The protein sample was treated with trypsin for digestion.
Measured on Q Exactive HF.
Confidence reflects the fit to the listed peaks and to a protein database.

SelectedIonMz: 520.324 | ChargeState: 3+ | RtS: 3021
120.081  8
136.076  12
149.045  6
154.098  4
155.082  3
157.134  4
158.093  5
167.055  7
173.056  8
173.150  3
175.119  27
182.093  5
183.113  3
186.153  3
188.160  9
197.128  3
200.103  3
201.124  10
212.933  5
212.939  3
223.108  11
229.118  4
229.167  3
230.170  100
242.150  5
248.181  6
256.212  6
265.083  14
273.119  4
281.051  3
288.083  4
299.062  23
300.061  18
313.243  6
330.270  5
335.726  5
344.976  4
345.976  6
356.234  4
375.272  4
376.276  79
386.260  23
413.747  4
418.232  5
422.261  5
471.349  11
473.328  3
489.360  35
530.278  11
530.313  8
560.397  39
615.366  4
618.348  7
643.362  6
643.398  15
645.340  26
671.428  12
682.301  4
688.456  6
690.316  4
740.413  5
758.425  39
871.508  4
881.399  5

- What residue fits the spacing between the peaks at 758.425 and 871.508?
  Taking the difference yields 113.083, in agreement with leucine or isoleucine (L/I), residue mass 113.084.

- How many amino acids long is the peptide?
  It contains 10 residues.

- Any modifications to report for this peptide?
  Yes, modified as follows: a TMT 6/10/11-plex tag on K2 and a TMT 6/10/11-plex tag on K10.

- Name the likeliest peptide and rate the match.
  * LK[+229.1629]GDDLQAIK[+229.1629] 99%

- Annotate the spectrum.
  m/z 230.170: cleaved tag
m/z 288.083: internal GDD
m/z 376.276: y1
m/z 471.349: b2
m/z 489.360: y2
m/z 530.313: internal K[+229.1629]GD
m/z 560.397: y3
m/z 643.398: b4
m/z 645.340: internal K[+229.1629]GDD
m/z 671.428: y4-NH3
m/z 688.456: y4
m/z 740.413: b5-H2O
m/z 758.425: b5
m/z 871.508: b6

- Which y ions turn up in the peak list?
  y1, y2, y3 and y4.

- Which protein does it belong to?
  Heterogeneous nuclear ribonucleoproteins C1/C2 (Hnrnpc, Q9Z204), residues 189 to 198.

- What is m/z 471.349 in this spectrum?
  That peak, m/z 471.349, is b2: the first 2 residues (LK), charge 1+.

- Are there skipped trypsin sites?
  Missed after K2; count 1.